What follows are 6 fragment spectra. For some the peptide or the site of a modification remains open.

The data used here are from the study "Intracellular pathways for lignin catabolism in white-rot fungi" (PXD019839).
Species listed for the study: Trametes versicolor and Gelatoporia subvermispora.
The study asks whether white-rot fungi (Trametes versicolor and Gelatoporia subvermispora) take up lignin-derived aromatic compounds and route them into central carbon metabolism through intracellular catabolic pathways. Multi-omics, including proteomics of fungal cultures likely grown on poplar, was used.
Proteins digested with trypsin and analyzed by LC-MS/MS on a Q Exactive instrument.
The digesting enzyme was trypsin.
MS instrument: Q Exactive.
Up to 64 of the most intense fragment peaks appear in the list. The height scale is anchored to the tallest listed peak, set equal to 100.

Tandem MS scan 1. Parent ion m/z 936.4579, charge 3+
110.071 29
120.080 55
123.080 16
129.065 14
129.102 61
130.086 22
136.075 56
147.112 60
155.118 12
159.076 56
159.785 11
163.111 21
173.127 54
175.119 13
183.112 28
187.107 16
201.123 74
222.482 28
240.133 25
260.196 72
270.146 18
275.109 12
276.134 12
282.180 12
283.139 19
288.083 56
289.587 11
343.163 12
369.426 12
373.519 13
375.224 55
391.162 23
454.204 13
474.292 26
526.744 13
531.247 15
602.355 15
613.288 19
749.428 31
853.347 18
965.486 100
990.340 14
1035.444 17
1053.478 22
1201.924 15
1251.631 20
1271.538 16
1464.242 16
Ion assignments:
y1 +K: 147.11
y2 +L: 260.20
y3 +D: 375.22
y4 +V: 474.29
y5 +Q: 602.36
y8 +TDF: 965.49
b5: 454.20
y1-18: 129.10
y1-17: 130.09
b8-17: 853.35
int PNA: 283.14
int DGD: 288.08
int QVD: 343.16
int DFQ: 391.16
immonium F: 120.08
Putative peptide: GPNANWETISLVSADGDITDFQVDLK selected as M+2, likely; alternatively GPNAN[+0.9840]WETISLVSADGDITDFQVDLK selected as M+1, unlikely; alternatively GPN[+0.9840]ANWETISLVSADGDITDFQVDLK selected as M+1, unlikely
The extra dalton could be deamidation or an isotope peak.
From protein: Glycoside hydrolase family 12 protein (CERSUDRAFT_111819, M2R4N1)
Position in protein: 177-202

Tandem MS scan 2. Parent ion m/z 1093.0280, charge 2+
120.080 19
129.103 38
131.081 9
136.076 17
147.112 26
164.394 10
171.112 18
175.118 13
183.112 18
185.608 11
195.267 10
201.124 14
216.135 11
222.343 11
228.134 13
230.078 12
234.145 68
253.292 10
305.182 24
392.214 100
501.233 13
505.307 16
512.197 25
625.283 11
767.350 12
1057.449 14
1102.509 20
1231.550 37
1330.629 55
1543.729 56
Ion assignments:
y1 +K: 147.11
y2 +S: 234.15
y3 +A: 305.18
y4 +S: 392.21
y5 +I: 505.31
y10: 1102.51
y11 +E: 1231.55
y12 +V: 1330.63
y14 +NV: 1543.73
b2 +LG: 171.11
y1-18: 129.10
y2-18: 216.14
b5-17: 512.20
b6-17: 625.28
int IS-18: 183.11
int IS: 201.12
int NI: 228.13
int DN: 230.08
immonium F: 120.08
Putative peptide: LGEDNINVVEGNEQFISASK, carrying a sodium ion in place of a proton (+21.982 Da) at an undetermined site, probable
From protein: Serine protease 1 (PRSS1, P00760)
Position in protein: 73-92

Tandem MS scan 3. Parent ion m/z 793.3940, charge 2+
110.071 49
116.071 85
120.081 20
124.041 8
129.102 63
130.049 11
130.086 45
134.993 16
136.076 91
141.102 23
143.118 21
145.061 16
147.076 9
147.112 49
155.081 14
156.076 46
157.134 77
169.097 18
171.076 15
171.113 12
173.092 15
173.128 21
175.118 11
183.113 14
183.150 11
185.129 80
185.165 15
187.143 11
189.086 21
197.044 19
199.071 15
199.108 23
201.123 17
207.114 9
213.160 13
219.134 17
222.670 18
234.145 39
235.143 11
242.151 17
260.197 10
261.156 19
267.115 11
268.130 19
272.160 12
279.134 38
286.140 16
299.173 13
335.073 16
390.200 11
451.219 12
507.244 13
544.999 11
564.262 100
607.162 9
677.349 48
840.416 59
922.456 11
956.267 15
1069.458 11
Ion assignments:
y1 +K: 147.11
y2 +S: 234.15
y5 +GTD: 507.24
y6 +G: 564.26
y7 +L: 677.35
y8 +Y: 840.42
b2 +LA: 185.13
b3 +S: 272.16
y1-18: 129.10
y1-17: 130.09
a2: 157.13
immonium Y: 136.08
Putative peptide: LASSGSELYLGGTDSK selected as M+1, confident
Formula: C67H109N17O27
Bonds covered: 8 of 15
Order not shown by the fragments: L1-A2, S4-L8, G12-D14

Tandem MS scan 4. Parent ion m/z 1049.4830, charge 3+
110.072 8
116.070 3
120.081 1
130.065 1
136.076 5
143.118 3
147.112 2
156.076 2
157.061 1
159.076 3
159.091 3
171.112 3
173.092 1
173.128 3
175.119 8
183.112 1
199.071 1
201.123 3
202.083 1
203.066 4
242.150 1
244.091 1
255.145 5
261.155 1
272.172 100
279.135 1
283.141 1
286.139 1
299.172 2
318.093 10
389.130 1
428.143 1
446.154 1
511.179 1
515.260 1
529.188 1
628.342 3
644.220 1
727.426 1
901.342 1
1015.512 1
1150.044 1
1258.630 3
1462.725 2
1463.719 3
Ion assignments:
y1 +R: 175.12
y2 +P: 272.17
y5 +AGD: 515.26
y6 +I: 628.34
y10: 1015.51
y13 +GSV: 1258.63
y15 +GF: 1462.73
y23^2: 1150.04
b2 +SD: 203.07
b3 +D: 318.09
b4 +A: 389.13
b5 +G: 446.15
y2-17: 255.15
b5-18: 428.14
b6-18: 529.19
b7-17: 644.22
b9-17: 901.34
int GT: 159.08
int SN: 202.08
int QI: 242.15
int DAG: 244.09
immonium H: 110.07
immonium F: 120.08
immonium W: 159.09
y15 M+1: 1463.72
Putative peptide: SDDAGTNWAQINDASHGFGSVSSNVIAGDPR selected as M+1, likely; alternatively SDDAGTN[+0.9840]WAQINDASHGFGSVSSNVIAGDPR, unlikely
The extra dalton could be deamidation or an isotope peak.
From protein: Glycoside hydrolase family 74 protein (CERSUDRAFT_79435, M2RTN7)
Position in protein: 697-727

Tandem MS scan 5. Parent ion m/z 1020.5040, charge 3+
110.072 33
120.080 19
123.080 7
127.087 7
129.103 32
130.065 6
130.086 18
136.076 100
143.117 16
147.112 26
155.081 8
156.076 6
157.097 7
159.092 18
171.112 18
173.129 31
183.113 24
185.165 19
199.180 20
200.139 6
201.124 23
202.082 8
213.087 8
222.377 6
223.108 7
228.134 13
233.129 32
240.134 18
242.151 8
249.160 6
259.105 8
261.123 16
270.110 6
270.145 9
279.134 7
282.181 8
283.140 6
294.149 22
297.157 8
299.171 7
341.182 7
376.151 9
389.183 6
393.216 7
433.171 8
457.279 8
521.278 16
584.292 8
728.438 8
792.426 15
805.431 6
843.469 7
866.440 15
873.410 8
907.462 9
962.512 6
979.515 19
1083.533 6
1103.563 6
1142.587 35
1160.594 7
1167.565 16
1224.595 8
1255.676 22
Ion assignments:
y1 +K: 147.11
y2 +M[+15.9949]: 294.15
y3 +V: 393.22
y5 +GA: 521.28
y8 +GTL: 792.43
y9 +D: 907.46
y11 +PY: 1167.57
y11^2: 584.29
y12 +G: 1224.60
b2 +GV: 157.10
b9: 866.44
b10 +L: 979.52
b11 +Y: 1142.59
b12 +I: 1255.68
y1-17: 130.09
y5-64: 457.28
y12-64: 1160.59
a2: 129.10
int GP-28: 127.09
int LG-28: 143.12
int GP: 155.08
int LG: 171.11
int LS-28: 173.13
int LS-18: 183.11
int LS: 201.12
int SN: 202.08
int GAV: 228.13
int PY-28: 233.13
int LGA: 242.15
int SNG: 259.11
int PY: 261.12
int GAGP: 283.14
int PYD: 376.15
int AGPY: 389.18
int GPYD: 433.17
immonium H: 110.07
immonium Y: 136.08
Putative peptide: GVLSAAEHTLYISYSNGAGPYDGTLGAVM[+15.9949]K selected as M+1, likely; alternatively GVLSAAEHTLYISYSN[+0.9840]GAGPYDGTLGAVM[+15.9949]K, unlikely
The extra dalton could be deamidation or an isotope peak.
From protein: Glycoside hydrolase family 74 protein (CERSUDRAFT_79435, M2RTN7)
Position in protein: 267-296

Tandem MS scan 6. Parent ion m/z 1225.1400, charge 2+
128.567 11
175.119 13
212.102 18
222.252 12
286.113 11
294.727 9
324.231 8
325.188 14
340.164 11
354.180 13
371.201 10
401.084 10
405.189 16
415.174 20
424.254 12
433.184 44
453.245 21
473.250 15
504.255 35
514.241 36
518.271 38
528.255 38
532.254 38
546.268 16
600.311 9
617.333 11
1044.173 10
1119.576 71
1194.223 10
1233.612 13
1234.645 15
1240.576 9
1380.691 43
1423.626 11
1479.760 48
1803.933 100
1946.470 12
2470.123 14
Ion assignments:
y1 +R: 175.12
y10: 1119.58
y11 +N: 1233.61
y12 +F: 1380.69
y13 +V: 1479.76
y16 +PNI: 1803.93
b7: 546.27
b7-18: 528.26
a7: 518.27
int PN: 212.10
int PNI: 325.19
int VPNI: 424.25
Putative peptide: IGGGGGFVPNIVFNPSEQGLVYAR selected as M+1, probable
Formula: C112H170N30O32
Bonds covered: 7 of 23
From protein: Glycoside hydrolase family 74 protein (CERSUDRAFT_79435, M2RTN7)
Position in protein: 33-56
Order not shown by the fragments: I1-F7, P9-I11, P15-A23